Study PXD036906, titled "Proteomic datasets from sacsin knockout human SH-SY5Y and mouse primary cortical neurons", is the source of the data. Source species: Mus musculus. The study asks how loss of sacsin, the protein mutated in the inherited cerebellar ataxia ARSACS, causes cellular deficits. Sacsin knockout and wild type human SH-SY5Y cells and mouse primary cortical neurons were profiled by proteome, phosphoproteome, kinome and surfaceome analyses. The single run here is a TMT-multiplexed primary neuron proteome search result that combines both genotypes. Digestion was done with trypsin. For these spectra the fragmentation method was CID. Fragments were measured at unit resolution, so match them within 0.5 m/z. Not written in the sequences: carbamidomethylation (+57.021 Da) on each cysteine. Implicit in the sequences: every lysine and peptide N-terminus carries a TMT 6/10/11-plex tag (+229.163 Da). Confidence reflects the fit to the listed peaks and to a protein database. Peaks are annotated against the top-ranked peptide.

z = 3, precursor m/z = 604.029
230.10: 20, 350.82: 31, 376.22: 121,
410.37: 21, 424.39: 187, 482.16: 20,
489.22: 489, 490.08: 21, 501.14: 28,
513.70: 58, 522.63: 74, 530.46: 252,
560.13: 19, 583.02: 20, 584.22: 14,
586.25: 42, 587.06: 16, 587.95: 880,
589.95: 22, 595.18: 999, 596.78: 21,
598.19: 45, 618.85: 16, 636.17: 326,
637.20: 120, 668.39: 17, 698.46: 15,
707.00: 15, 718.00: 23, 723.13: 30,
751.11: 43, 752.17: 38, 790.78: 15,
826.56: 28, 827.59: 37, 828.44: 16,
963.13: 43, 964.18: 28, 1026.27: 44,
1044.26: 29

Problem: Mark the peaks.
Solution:
b2++ 350.82
y4++ or y1 376.22
b3++ or y5-H2O++ 424.39
y6++ 482.16
b5++ 530.46
b6++ 587.95
y3 636.17
y3 isotope 637.20
b8++ 718.00
y4 751.11
y6 963.13
y6 isotope 964.18

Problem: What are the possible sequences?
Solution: {"KLFPDDPYK": "98%"}

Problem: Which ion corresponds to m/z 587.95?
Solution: That peak, m/z 587.95, is b6++: the first 6 residues (KLFPDD), charge 2+.

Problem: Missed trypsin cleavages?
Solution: Missed cleavage count: 1; located after K1.

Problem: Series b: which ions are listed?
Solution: b2, b5, b6 and b8.

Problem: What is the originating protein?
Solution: Glutathione S-transferase omega-1 (Gsto1, O09131), residues 101 to 109.